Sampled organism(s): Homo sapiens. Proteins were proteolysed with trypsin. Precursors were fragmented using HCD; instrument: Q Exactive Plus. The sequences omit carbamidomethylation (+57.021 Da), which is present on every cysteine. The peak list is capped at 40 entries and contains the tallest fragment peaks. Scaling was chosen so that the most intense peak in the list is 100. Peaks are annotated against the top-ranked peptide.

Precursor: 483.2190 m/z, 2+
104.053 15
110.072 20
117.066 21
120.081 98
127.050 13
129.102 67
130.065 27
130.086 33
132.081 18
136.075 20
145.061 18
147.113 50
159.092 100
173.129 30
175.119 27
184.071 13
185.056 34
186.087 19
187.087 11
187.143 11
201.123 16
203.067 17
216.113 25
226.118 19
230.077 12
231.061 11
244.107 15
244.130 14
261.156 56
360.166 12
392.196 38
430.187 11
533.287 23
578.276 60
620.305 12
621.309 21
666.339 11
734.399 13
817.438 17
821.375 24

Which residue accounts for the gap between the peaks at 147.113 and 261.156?
Difference 114.043, in line with asparagine (N) (residue mass 114.043).

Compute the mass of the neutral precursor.
Neutral mass: 964.423 Da; formula: (m/z − 1.00728) × 2.

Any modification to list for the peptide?
Negative.

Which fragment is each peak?
imm. M 104.05 | a2+ 117.07 | b2-H2O+ 127.05 | y1-H2O+ 129.10 | y1-NH3+ 130.09 | b2+ 145.06 | y1+ 147.11 | imm. W 159.09 | b3-H2O+ 184.07 | GW-CO internal 216.11 | GW internal 244.11 | y2-NH3+ 244.13 | y2+ 261.16 | y3+ 392.20 | GWW internal 430.19 | y4+ 578.28 | y6+ 821.38

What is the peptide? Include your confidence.
GSGWWMNK 99%